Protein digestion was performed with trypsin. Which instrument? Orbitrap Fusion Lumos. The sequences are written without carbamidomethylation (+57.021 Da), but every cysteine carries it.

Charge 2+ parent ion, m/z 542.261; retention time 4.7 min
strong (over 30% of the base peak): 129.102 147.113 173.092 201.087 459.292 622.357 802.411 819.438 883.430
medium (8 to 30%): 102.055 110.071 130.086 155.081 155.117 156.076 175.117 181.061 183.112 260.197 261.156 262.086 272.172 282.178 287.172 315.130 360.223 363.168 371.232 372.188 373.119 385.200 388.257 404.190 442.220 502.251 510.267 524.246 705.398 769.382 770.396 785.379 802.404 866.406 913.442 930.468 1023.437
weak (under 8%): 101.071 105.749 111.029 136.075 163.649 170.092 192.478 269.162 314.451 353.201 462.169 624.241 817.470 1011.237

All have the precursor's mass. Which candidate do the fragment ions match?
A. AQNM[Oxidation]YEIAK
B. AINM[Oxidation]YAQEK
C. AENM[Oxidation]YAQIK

Candidate C.

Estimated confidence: 0.99
Annotation:
m/z 147.113: y1
m/z 260.197: y2
m/z 388.257: y3
m/z 459.292: y4
m/z 622.357: y5
m/z 385.200: y6^2
m/z 883.430: y7
m/z 442.220: y7^2
m/z 201.087: b2
m/z 315.130: b3
m/z 462.169: b4
m/z 129.102: y1-H2O
m/z 130.086: y1-NH3
m/z 371.232: y3-NH3
m/z 353.201: y6-CH4SO^2
m/z 819.438: y7-CH4SO
m/z 866.406: y7-NH3
m/z 173.092: a2
m/z 262.086: internal NM[Oxidation]
m/z 363.168: internal YAQ
m/z 101.071: Imm-Q
m/z 102.055: Imm-E
m/z 136.075: Imm-Y